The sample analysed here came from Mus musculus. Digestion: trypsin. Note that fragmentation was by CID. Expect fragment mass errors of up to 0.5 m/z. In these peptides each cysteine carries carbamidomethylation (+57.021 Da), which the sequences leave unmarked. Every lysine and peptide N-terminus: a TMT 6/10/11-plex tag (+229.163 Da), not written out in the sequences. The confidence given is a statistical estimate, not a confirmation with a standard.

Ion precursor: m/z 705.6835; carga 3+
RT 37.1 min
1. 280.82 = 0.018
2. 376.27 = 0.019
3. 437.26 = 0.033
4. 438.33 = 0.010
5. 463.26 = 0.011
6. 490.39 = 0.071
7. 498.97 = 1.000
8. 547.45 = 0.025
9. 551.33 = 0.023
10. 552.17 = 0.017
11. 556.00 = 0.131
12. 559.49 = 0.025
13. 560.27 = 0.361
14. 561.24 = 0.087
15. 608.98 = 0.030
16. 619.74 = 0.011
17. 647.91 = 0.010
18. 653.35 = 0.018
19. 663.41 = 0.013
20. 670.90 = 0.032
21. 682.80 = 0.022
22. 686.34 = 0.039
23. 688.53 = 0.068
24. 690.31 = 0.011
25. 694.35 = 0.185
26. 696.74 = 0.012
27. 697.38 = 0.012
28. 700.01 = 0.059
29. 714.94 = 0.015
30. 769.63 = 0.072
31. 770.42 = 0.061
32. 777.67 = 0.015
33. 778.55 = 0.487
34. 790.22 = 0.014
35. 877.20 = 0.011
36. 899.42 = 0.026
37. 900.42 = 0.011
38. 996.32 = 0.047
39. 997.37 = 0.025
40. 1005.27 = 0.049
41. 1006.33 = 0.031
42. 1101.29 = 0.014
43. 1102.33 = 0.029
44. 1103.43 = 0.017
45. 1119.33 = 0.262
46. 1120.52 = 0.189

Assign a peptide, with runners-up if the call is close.
#1 DADSGDSQNPPNQPSK	almost certain

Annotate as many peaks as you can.
ion	m/z
y7(2+)	498.97
b13(2+)	778.55
y3	560.27
b9	1119.33
b9 iso1	1120.52
y8(2+)	556.00
y3 iso1	561.24
b8	1005.27
y7	996.32
b8 iso1	1006.33
b9-NH3	1102.33
y6	899.42
y7 iso1	997.37
b9-H2O(2+)	551.33
b9-NH3 iso1	1103.43
y6 iso1	900.42